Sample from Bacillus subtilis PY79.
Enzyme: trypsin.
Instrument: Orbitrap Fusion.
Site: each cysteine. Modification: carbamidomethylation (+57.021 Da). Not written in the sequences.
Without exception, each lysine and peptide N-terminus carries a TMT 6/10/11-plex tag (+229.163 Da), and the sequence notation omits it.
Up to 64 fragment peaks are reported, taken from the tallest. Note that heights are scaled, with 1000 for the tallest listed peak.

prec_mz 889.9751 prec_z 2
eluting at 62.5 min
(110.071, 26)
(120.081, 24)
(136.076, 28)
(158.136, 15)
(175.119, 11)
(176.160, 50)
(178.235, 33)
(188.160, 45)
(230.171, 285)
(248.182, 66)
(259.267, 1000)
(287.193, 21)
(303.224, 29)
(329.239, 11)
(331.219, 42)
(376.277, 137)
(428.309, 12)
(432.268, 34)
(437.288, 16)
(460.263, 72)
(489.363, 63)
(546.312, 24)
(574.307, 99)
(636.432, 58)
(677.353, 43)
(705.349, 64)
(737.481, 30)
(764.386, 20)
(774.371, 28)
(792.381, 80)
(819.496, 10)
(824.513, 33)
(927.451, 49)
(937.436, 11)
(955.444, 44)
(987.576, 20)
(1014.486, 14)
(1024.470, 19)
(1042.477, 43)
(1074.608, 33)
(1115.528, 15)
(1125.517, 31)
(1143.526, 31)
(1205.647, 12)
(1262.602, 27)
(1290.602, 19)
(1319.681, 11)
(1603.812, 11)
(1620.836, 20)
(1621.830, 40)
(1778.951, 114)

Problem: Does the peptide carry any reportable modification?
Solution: No modification to report.

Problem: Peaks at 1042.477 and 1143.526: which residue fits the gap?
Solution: Taking the difference yields 101.049, in agreement with threonine (T), residue mass 101.048.

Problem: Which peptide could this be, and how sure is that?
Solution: TENMSYSTFIK (99%)

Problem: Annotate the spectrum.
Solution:
120.081	Imm-F
136.076	Imm-Y
230.171	whole tag
303.224	a1
331.219	b1
376.277	y1
432.268	a2
460.263	b2
489.363	y2
546.312	a3
574.307	b3
636.432	y3
677.353	a4
705.349	b4
737.481	y4
764.386	a5
774.371	b5-H2O
792.381	b5
824.513	y5
927.451	a6
937.436	b6-H2O
955.444	b6
987.576	y6
1014.486	a7
1024.470	b7-H2O
1042.477	b7
1074.608	y7
1115.528	a8
1125.517	b8-H2O
1143.526	b8
1205.647	y8
1262.602	a9
1290.602	b9
1778.951	p